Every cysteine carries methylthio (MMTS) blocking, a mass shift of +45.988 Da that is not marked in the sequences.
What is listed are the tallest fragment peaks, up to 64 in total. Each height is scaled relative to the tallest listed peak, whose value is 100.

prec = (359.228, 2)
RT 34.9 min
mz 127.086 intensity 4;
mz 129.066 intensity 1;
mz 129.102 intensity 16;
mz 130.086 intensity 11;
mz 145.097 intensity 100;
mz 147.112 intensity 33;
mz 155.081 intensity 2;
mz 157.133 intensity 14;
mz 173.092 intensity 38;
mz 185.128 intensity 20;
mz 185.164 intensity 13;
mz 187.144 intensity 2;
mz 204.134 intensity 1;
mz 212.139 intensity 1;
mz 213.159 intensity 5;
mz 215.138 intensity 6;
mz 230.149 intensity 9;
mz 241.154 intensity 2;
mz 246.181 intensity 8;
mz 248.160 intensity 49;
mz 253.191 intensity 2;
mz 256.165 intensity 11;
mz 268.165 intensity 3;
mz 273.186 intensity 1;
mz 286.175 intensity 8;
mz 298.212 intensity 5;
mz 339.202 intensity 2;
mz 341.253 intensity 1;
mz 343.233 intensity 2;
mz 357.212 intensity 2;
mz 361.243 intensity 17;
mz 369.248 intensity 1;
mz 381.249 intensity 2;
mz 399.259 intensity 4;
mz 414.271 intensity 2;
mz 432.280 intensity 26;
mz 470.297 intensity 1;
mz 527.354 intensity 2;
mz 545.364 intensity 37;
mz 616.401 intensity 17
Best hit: TALAITK, 99%
Calculated mass: 716.4432 Da
Share of listed intensity explained: 92%
Bond coverage: 6 of 6
Protein match: Uncharacterized protein (AXG93_399s1250, A0A176WL04)
Position in protein: 2053-2059
Organism: Marchantia polymorpha
Neutral mass: 716.441 Da
Cleavage: one end was not made by the enzyme
Residues whose order the peaks leave open: none
Assignments:
mz 127.086 intensity 4 [?];
mz 129.066 intensity 1 [?];
mz 129.102 intensity 16 [y(1)-18];
mz 130.086 intensity 11 [y(1)-17];
mz 145.097 intensity 100 [a(2)];
mz 147.112 intensity 33 [y(1)];
mz 155.081 intensity 2 [b(2)-18];
mz 157.133 intensity 14 [int. AL-28];
mz 173.092 intensity 38 [b(2)];
mz 185.128 intensity 20 [int. AL];
mz 185.164 intensity 13 [?];
mz 187.144 intensity 2 [int. IT-28];
mz 204.134 intensity 1 [?];
mz 212.139 intensity 1 [?];
mz 213.159 intensity 5 [?];
mz 215.138 intensity 6 [int. IT];
mz 230.149 intensity 9 [y(2)-18];
mz 241.154 intensity 2 [?];
mz 246.181 intensity 8 [?];
mz 248.160 intensity 49 [y(2)];
mz 253.191 intensity 2 [?];
mz 256.165 intensity 11 [int. ALA];
mz 268.165 intensity 3 [b(3)-18];
mz 273.186 intensity 1 [y(5)(2+)];
mz 286.175 intensity 8 [b(3)];
mz 298.212 intensity 5 [int. LAI];
mz 339.202 intensity 2 [b(4)-18];
mz 341.253 intensity 1 [?];
mz 343.233 intensity 2 [y(3)-18];
mz 357.212 intensity 2 [b(4)];
mz 361.243 intensity 17 [y(3)];
mz 369.248 intensity 1 [int. ALAI];
mz 381.249 intensity 2 [?];
mz 399.259 intensity 4 [int. LAIT];
mz 414.271 intensity 2 [y(4)-18];
mz 432.280 intensity 26 [y(4)];
mz 470.297 intensity 1 [b(5)];
mz 527.354 intensity 2 [y(5)-18];
mz 545.364 intensity 37 [y(5)];
mz 616.401 intensity 17 [y(6)]

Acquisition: Taxonomy: Marchantia polymorpha. Digest: trypsin. The instrument in this experiment was Orbitrap Exploris 480; ions were fragmented by HCD.